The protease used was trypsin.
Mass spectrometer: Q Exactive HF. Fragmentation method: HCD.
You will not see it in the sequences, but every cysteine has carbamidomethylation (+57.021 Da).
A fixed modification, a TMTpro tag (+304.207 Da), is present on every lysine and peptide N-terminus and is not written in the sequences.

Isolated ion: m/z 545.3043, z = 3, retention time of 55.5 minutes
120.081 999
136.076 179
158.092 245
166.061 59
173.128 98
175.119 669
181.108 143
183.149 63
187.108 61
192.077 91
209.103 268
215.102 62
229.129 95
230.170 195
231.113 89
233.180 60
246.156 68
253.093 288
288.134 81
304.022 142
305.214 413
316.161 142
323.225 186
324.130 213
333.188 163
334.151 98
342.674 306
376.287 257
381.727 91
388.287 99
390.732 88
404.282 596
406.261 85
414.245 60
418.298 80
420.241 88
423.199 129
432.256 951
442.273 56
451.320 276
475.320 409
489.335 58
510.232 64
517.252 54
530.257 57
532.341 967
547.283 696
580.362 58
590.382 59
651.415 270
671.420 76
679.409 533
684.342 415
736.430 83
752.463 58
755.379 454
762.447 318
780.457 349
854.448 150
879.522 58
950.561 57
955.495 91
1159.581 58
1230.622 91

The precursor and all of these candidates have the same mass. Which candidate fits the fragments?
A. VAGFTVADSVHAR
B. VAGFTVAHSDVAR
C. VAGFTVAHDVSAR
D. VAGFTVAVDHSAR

Answer: C (VAGFTVAHDVSAR). Totals of matched b and y ions: 16 for A, 17 for B, 19 for C and 17 for D.

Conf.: 0.99
Labelled peaks:
175.119 → y1+
246.156 → y2+
333.188 → y3+
432.256 → y4+
547.283 → y5+
684.342 → y6+
342.674 → y6++
755.379 → y7+
854.448 → y8+
955.495 → y9+
1159.581 → y11+
1230.622 → y12+
404.282 → b1+
475.320 → b2+
532.341 → b3+
679.409 → b4+
780.457 → b5+
879.522 → b6+
950.561 → b7+
158.092 → y1-NH3+
229.129 → y2-NH3+
316.161 → y3-NH3+
414.245 → y4-H2O+
530.257 → y5-NH3+
762.447 → b5-H2O+
376.287 → a1+
651.415 → a4+
752.463 → a5+
181.108 → int. AH-CO
187.108 → int. VS
209.103 → int. AH
215.102 → int. DV
253.093 → int. HD
324.130 → int. AHD
423.199 → int. VAHD
120.081 → Imm-F
305.214 → intact tag